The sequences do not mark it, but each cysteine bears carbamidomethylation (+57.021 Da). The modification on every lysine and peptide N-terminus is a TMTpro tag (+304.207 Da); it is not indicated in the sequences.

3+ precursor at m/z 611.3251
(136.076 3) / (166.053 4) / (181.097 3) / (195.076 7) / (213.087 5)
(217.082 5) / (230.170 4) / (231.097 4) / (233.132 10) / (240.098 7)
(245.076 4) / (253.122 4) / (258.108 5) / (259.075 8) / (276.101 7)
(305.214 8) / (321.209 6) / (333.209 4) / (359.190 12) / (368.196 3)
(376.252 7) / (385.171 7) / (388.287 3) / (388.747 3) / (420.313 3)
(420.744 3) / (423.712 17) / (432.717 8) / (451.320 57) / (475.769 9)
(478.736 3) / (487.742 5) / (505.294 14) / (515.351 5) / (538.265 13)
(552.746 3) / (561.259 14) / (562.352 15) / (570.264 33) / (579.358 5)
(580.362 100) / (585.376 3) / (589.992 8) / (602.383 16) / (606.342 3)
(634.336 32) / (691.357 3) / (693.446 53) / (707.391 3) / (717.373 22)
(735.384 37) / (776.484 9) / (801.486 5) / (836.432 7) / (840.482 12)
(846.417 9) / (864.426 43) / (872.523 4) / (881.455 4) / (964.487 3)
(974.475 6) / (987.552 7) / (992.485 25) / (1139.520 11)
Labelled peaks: y1+ 451.320; y2+ 580.362; y3+ 693.446; y4+ 840.482; y4++ 420.744; b1+ 376.252; b2+ 505.294; b3+ 634.336; b4+ 735.384; b5+ 864.426; b6+ 992.485; b7+ 1139.520; y2-H2O+ 562.352; y4-CH4SO+ 776.484; y4-CH4SO++ 388.747; y5-H2O++ 475.769; b4-H2O+ 717.373; b5-H2O+ 846.417; b6-H2O+ 974.475; a3+ 606.342; a4+ 707.391; a5+ 836.432; a6+ 964.487; precursor-CH4SO+++ 589.992; int ET-H2O 213.087; int ET 231.097; int EQ-H2O 240.098; int EQ 258.108; int QM(ox) 276.101; intact tag 305.214
Peptide matches:
#1 AEETEQM(ox)IEK | very high, 99%
PTMs: oxidation on M7; Formula: C65[13C]14H132N14[15N]4O28S; Calculated monoisotopic mass: 1830.9530 Da; Precursor mass error: +0.2 ppm; Explained intensity: 69%; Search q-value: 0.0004; Order taken from the database: none

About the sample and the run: Material from Mus musculus was analysed. Conditions of this sample: extract: streptavidin-enriched biotinylated proteins; fraction: fraction 2. Digested with trypsin. Fragmentation by HCD.